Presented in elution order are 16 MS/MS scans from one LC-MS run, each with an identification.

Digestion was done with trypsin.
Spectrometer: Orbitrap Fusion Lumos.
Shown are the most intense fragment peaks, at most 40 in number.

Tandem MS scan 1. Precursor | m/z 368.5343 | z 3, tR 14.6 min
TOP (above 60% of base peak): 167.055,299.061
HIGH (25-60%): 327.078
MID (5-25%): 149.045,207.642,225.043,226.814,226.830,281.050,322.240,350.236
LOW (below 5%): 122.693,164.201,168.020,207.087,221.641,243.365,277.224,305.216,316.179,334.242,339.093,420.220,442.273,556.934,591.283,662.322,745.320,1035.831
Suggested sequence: [+304.2071]-HAGNSGTR [90%]
Modifications: a TMTpro tag on the N-terminus | Formula: C38[13C]7H75N15[15N]2O15 | Intensity explained: 5% | Bonds covered: 3 of 7 | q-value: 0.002 | Stretches of unproven order: G3-N4, S5-R8
Identified fragments:
mz,ion
221.641,b1++
305.216,cleaved tag
420.220,y4
442.273,b1
591.283,y6
662.322,y7

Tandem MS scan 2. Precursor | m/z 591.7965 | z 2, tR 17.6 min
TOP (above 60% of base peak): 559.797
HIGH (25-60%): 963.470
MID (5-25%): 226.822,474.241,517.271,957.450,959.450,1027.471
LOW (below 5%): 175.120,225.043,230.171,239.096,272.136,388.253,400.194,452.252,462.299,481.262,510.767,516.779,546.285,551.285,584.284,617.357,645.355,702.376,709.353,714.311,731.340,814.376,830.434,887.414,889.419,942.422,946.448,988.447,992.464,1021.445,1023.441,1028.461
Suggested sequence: [+304.2071]-M[+15.9949]QEGQNR [90%]
Modifications: a TMTpro tag on the N-terminus and oxidation on M1 | Formula: C40[13C]7H80N14[15N]2O17S | Intensity explained: 45% | Bonds covered: 3 of 6 | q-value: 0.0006 | Stretches of unproven order: Q2-E3, G4-N6
Identified fragments:
mz,ion
175.120,y1
272.136,y2-NH3
400.194,y3-NH3
452.252,b1
474.241,y4
559.797,p-CH4SO++
645.355,b3-CH4SO
702.376,b4-CH4SO
709.353,b3
714.311,y6-NH3
731.340,y6
830.434,b5-CH4SO

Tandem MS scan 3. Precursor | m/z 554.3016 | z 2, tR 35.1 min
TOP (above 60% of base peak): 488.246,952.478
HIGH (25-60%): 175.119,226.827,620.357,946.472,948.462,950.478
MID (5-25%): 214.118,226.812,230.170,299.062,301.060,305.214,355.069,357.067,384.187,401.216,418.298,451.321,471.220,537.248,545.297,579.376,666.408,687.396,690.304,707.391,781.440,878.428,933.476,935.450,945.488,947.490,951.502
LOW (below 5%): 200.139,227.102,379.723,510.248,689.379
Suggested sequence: [+304.2071]-LSDSPER [85%]; else other [15%]
Modifications: a TMTpro tag on the N-terminus | Formula: C40[13C]7H79N11[15N]2O17 | Intensity explained: 38% | Bonds covered: 4 of 6 | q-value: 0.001 | Stretches of unproven order: S2-D3, P5-E6
Identified fragments:
mz,ion
175.119,y1
305.214,cleaved tag
384.187,y3-NH3
401.216,y3
418.298,b1
471.220,y4-NH3
488.246,y4
545.297,p-H2O++
620.357,b3
689.379,b4-H2O
690.304,y6
707.391,b4
933.476,b6

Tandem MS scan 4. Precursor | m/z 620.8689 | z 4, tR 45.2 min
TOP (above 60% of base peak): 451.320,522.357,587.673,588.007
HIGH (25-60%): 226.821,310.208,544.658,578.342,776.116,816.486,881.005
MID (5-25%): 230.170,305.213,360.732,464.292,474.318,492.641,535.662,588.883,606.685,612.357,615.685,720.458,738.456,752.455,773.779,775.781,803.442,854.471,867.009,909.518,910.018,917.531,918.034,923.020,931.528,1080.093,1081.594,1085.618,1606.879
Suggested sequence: [+304.2071]-AK[+304.2071]RPWQGAQETPAK[+304.2071] [90%]
Modifications: a TMTpro tag on the N-terminus, a TMTpro tag on K2 and a TMTpro tag on K14 | Formula: C93[13C]21H185N25[15N]6O29 | Intensity explained: 59% | Bonds covered: 6 of 13 | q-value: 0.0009 | Stretches of unproven order: A1-A8
Identified fragments:
mz,ion
305.213,cleaved tag
310.208,y3++
360.732,y4++
451.320,y1
474.318,b3-NH3++
522.357,y2
544.658,b9+++
587.673,b10+++
588.007,b10+++ isotope
720.458,y4
752.455,b8++
816.486,b9++
881.005,b10++
923.020,b11-NH3++
931.528,b11++

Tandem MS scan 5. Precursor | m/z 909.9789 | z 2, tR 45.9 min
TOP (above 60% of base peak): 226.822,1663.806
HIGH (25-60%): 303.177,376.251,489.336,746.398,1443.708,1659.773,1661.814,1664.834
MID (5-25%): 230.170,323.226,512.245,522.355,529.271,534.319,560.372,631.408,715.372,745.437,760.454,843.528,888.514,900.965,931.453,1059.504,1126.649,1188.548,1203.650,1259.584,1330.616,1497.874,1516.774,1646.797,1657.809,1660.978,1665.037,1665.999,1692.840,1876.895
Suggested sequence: [+304.2071]-ALAAEQSEVSPEQR [99%]
Modifications: a TMTpro tag on the N-terminus | Formula: C70[13C]7H128N20[15N]2O28 | Intensity explained: 41% | Bonds covered: 10 of 13 | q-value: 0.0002 | Stretches of unproven order: S7-E8, P11-E12, Q13-R14
Identified fragments:
mz,ion
303.177,y2
376.251,b1
489.336,b2
512.245,y4-NH3
529.271,y4
560.372,b3
631.408,b4
715.372,y6
760.454,b5
888.514,b6
900.965,p-H2O++
931.453,y8
1059.504,y9
1188.548,y10
1203.650,b9
1259.584,y11
1330.616,y12
1443.708,y13
1516.774,b12

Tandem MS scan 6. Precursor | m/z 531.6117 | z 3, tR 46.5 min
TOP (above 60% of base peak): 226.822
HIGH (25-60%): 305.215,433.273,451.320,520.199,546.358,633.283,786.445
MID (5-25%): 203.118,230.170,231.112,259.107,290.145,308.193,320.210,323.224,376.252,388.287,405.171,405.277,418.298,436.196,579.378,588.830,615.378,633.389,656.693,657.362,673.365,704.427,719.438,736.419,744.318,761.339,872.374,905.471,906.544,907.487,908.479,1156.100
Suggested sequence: [+304.2071]-GAISAQQLDDDR [99%]
Modifications: a TMTpro tag on the N-terminus | Formula: C59[13C]7H110N18[15N]2O25 | Intensity explained: 43% | Bonds covered: 9 of 11 | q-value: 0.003 | Stretches of unproven order: G1-A2, D11-R12
Identified fragments:
mz,ion
290.145,y2
305.215,cleaved tag
405.171,y3
405.277,a2
433.273,b2
436.196,y7-H2O++
520.199,y4
546.358,b3
615.378,b4-H2O
633.283,y5
633.389,b4
704.427,b5
744.318,y6-NH3
761.339,y6
872.374,y7-NH3

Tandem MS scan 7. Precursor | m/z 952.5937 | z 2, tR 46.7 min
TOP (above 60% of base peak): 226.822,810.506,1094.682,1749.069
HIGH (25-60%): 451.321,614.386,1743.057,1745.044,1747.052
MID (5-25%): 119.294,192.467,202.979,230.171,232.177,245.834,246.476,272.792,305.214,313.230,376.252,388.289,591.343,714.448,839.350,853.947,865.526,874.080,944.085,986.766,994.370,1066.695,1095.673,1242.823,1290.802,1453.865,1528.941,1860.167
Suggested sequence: [+304.2071]-ATNAK[+304.2071]PVYK[+304.2071] [99%]
Modifications: a TMTpro tag on the N-terminus, a TMTpro tag on K5 and a TMTpro tag on K9 | Formula: C69[13C]21H149N15[15N]6O22 | Intensity explained: 44% | Bonds covered: 6 of 8 | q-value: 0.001 | Stretches of unproven order: A4-K5, P6-V7
Identified fragments:
mz,ion
305.214,cleaved tag
376.252,b1
451.321,y1
591.343,b3
614.386,y2
714.448,y7++
810.506,y4
944.085,p-NH3++
1066.695,a5
1094.682,b5
1290.802,b7
1453.865,b8
1528.941,y8

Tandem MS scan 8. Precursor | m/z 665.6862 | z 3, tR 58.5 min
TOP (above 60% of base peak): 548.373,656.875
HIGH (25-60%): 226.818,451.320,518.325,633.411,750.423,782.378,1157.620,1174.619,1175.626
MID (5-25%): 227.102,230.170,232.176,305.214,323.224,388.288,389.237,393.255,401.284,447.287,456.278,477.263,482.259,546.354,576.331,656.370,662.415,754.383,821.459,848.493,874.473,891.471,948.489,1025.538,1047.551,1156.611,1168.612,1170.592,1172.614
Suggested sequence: [+304.2071]-GDVISDGPEAPHDILR [90%]
Modifications: a TMTpro tag on the N-terminus | Formula: C80[13C]7H140N22[15N]2O29 | Intensity explained: 15% | Bonds covered: 7 of 15 | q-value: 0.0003 | Stretches of unproven order: G1-D2, I4-D6, P8-E9, P11-D13, I14-R16
Identified fragments:
mz,ion
305.214,cleaved tag
401.284,y3
477.263,b2
576.331,b3
750.423,y6
821.459,y7
891.471,b6
948.489,b7
1047.551,y9

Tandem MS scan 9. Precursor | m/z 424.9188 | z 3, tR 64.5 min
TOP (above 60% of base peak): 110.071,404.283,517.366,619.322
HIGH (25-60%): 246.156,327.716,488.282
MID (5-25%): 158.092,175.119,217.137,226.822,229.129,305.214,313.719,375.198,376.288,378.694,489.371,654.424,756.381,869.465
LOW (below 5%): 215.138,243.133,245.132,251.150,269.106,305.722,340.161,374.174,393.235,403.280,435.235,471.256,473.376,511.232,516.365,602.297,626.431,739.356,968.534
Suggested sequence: [+304.2071]-VLHMLEAR [99%]
Modifications: a TMTpro tag on the N-terminus | Formula: C50[13C]7H98N14[15N]2O14S | Intensity explained: 94% | Bonds covered: 7 of 7 | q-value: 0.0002 | Stretches of unproven order: none
Identified fragments:
mz,ion
110.071,immonium H
158.092,y1-NH3
175.119,y1
215.138,internal-LE-CO
217.137,internal-ML-CO
229.129,y2-NH3
243.133,internal-LE
245.132,internal-ML
246.156,y2
251.150,internal-LH
269.106,internal-HM
305.214,cleaved tag
327.716,b3++
374.174,internal-MLE
375.198,y3
376.288,a1
378.694,y6++
393.235,b4++
404.283,b1
435.235,y7++
471.256,y4-NH3
488.282,y4
489.371,a2
511.232,internal-HMLE
517.366,b2
602.297,y5-NH3
619.322,y5
626.431,a3
654.424,b3
739.356,y6-NH3
756.381,y6
869.465,y7

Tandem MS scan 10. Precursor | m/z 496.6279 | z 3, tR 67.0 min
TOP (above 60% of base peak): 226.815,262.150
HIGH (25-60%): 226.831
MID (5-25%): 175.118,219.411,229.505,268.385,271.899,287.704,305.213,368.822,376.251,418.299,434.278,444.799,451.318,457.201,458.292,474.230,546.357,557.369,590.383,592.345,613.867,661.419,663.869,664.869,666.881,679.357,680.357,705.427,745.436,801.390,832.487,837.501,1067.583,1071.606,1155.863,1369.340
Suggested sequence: [+304.2071]-IRIPMVPDSR [99%]
Modifications: a TMTpro tag on the N-terminus | Formula: C59[13C]7H115N17[15N]2O17S | Intensity explained: 35% | Bonds covered: 7 of 9 | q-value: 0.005 | Stretches of unproven order: P4-M5, P7-D8
Identified fragments:
mz,ion
175.118,y1
262.150,y2
287.704,b2++
305.213,cleaved tag
418.299,b1
457.201,y4-NH3
458.292,b5++
474.230,y4
557.369,b2-NH3
613.867,b8++
801.390,y7

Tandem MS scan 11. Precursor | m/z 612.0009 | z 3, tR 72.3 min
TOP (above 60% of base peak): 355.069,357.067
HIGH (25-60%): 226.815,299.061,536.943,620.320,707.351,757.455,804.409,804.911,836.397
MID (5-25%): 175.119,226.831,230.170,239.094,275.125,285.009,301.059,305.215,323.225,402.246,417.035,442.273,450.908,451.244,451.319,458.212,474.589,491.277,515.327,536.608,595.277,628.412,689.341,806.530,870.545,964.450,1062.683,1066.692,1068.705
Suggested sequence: [+304.2071]-GEESEQIELLNIR [99%]
Modifications: a TMTpro tag on the N-terminus | Formula: C72[13C]7H133N19[15N]2O28 | Intensity explained: 31% | Bonds covered: 10 of 12 | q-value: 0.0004 | Stretches of unproven order: G1-E2, N11-I12
Identified fragments:
mz,ion
175.119,y1
305.215,cleaved tag
402.246,y3
491.277,b2
515.327,y4
620.320,b3
628.412,y5
689.341,b4-H2O
707.351,b4
757.455,y6
836.397,b5
870.545,y7
964.450,b6

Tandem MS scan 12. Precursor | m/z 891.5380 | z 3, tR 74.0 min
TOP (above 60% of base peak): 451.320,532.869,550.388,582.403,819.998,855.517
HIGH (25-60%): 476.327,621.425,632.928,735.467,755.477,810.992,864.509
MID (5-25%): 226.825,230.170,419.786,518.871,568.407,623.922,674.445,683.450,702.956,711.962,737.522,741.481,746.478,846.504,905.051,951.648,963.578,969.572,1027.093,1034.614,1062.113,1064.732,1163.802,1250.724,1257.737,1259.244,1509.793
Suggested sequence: [+304.2071]-K[+304.2071]TLLVTTGSEAVENAVK[+304.2071] [99%]
Modifications: a TMTpro tag on the N-terminus, a TMTpro tag on K1 and a TMTpro tag on K17 | Formula: C100[13C]21H209N23[15N]6O36 | Intensity explained: 90% | Bonds covered: 16 of 16 | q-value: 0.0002 | Stretches of unproven order: none
Identified fragments:
mz,ion
419.786,b2++
451.320,y1
476.327,b3++
532.869,b4++
550.388,y2
582.403,b5++
621.425,y3
623.922,b6-H2O++
632.928,b6++
674.445,b7-H2O++
683.450,b7++
702.956,b8-H2O++
711.962,b8++
735.467,y4
737.522,b1
746.478,b9-H2O++
755.477,b9++
810.992,b10-H2O++
819.998,b10++
846.504,y5-H2O
855.517,b11++
864.509,y5
905.051,b12++
951.648,b3
963.578,y6
969.572,b13++
1034.614,y7
1062.113,b15++
1064.732,b4
1163.802,b5
1509.793,y12

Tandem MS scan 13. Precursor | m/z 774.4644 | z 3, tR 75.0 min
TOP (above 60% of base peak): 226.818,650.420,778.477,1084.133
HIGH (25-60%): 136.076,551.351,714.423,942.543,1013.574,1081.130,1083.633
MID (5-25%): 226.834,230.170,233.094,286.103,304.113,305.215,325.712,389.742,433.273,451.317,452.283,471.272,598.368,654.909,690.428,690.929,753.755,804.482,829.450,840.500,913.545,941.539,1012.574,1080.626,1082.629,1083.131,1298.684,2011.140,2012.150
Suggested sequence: [+304.2071]-QTGK[+304.2071]TALAIDAIINQR [90%]
Modifications: a TMTpro tag on the N-terminus and a TMTpro tag on K4 | Formula: C89[13C]14H179N25[15N]4O30 | Intensity explained: 17% | Bonds covered: 6 of 15 | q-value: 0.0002 | Stretches of unproven order: T2-A6, A11-R16
Identified fragments:
mz,ion
305.215,cleaved tag
433.273,b1
598.368,b6++
654.909,b7++
690.428,b8++
690.929,b8++ isotope
714.423,y6
804.482,b10++
829.450,y7
942.543,y8
1013.574,y9

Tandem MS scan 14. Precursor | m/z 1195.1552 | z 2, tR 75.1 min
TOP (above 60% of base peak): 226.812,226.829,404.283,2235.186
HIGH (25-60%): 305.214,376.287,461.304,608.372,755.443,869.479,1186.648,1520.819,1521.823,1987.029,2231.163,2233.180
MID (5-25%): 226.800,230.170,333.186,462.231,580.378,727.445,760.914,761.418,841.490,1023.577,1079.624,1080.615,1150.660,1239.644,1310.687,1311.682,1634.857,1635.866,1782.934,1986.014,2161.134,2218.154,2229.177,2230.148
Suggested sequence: [+304.2071]-VGFFNPIASEK[+304.2071]EEGTR [99%]
Modifications: a TMTpro tag on the N-terminus and a TMTpro tag on K11 | Formula: C95[13C]14H171N23[15N]4O32 | Intensity explained: 55% | Bonds covered: 10 of 15 | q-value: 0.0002 | Stretches of unproven order: P6-I7, S9-E10, K11-E12, G14-R16
Identified fragments:
mz,ion
305.214,cleaved tag
333.186,y3
376.287,a1
404.283,b1
461.304,b2
462.231,y4
580.378,a3
608.372,b3
727.445,a4
755.443,b4
760.914,y11++
761.418,y11++ isotope
841.490,a5
869.479,b5
1023.577,y6
1079.624,b7
1150.660,b8
1186.648,p-NH3++
1239.644,y8
1310.687,y9
1311.682,y9 isotope
1520.819,y11
1521.823,y11 isotope
1634.857,y12
1635.866,y12 isotope
1986.014,y15

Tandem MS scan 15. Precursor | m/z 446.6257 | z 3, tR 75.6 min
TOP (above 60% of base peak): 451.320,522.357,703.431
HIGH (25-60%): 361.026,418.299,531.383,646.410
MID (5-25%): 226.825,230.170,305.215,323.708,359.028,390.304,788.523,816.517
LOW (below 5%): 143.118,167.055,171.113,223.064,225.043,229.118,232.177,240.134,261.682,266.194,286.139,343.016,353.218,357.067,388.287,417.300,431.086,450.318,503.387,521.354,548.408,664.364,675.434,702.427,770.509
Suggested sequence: [+304.2071]-LLDGLAK[+304.2071] [99%]
Modifications: a TMTpro tag on the N-terminus and a TMTpro tag on K7 | Formula: C49[13C]14H110N10[15N]4O16 | Intensity explained: 79% | Bonds covered: 6 of 6 | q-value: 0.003 | Stretches of unproven order: none
Identified fragments:
mz,ion
143.118,internal-GL-CO
171.113,internal-GL
229.118,internal-LD
261.682,y2++
286.139,internal-LDG
305.215,cleaved tag
390.304,a1
418.299,b1
451.320,y1
503.387,a2
522.357,y2
531.383,b2
646.410,b3
675.434,y4-NH3
703.431,b4
788.523,a5
816.517,b5

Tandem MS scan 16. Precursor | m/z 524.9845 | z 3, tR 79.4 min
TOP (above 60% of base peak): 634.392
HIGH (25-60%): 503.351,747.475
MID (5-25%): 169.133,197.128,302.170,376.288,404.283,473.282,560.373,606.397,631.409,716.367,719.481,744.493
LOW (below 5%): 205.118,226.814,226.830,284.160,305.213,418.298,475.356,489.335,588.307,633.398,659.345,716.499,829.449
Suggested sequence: [+304.2071]-LAAALIGADGQIR [99%]
Modifications: a TMTpro tag on the N-terminus | Formula: C63[13C]7H122N18[15N]2O20 | Intensity explained: 20% | Bonds covered: 9 of 12 | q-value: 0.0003 | Stretches of unproven order: G10-R13
Identified fragments:
mz,ion
305.213,cleaved tag
418.298,b1
473.282,y4
489.335,b2
560.373,b3
588.307,y5
631.409,b4
659.345,y6
716.367,y7
716.499,a5
744.493,b5
829.449,y8